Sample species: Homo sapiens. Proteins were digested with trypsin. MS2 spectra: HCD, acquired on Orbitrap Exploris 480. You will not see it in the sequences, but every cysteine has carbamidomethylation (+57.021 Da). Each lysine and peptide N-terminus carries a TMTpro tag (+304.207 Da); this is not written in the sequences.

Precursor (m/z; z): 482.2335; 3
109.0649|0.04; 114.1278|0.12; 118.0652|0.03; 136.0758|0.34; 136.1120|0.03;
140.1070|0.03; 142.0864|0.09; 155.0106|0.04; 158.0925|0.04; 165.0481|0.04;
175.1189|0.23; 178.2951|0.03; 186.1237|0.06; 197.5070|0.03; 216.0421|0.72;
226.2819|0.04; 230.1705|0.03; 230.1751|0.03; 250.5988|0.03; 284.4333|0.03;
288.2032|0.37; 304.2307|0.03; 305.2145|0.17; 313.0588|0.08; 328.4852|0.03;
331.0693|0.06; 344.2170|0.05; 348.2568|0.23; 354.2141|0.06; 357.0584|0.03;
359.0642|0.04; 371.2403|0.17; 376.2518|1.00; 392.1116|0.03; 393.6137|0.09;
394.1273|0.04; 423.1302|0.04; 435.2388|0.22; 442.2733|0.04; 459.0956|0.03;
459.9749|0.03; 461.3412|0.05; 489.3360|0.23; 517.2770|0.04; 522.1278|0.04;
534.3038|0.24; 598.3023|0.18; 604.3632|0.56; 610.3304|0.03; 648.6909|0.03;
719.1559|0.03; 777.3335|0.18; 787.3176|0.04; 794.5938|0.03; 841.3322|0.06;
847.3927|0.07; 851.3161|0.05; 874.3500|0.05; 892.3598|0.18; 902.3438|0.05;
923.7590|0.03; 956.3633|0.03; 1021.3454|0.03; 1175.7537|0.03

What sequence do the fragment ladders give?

The precursor sits at m/z 482.2335 with charge 3+, so the neutral mass is 1443.679 Da.

From the C-terminus, the y series, with water plus one proton (19.018) as its origin:
y1 175.1189: +156.1011 = R
y2 288.2032: +113.0843 = L/I
y3 435.2388: +147.0356 = M(+15.99)
y4 598.3023: +163.0635 = Y
y5 841.3322: +243.0299 = Y(+79.97)
y6 956.3633: +115.0311 = D
Taking the last y ion from MH+ leaves 488.32 = maybe A + L/I, after taking off the terminal +304.21; order not shown

b series, read from the N-terminus, starting from a proton (1.007):
b1 376.2518: +375.2445 = A with the terminal +304.21
b2 489.3360: +113.0842 = L/I
b3 604.3632: +115.0272 = D
b4 847.3927: +243.0295 = Y(+79.97)

Match: ALDY(+79.97)YM(+15.99)LR, calculated mass 1443.679 Da. The ladders do not distinguish L from I.

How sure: almost certain
Marked peaks: 136.0758 immonium Y | 158.0925 y1-NH3 | 175.1189 y1 | 216.0421 immonium Y(ph) | 288.2032 y2 | 305.2145 tag ion | 331.0693 internal DY(+79.97)-CO | 348.2568 a1 | 359.0642 internal DY(+79.97) | 371.2403 y3-CH4SO | 376.2518 b1 | 435.2388 y3 | 461.3412 a2 | 489.3360 b2 | 522.1278 internal DY(+79.97)Y | 534.3038 y4-CH4SO | 598.3023 y4 | 604.3632 b3 | 777.3335 y5-CH4SO | 841.3322 y5 | 847.3927 b4 | 892.3598 y6-CH4SO | 956.3633 y6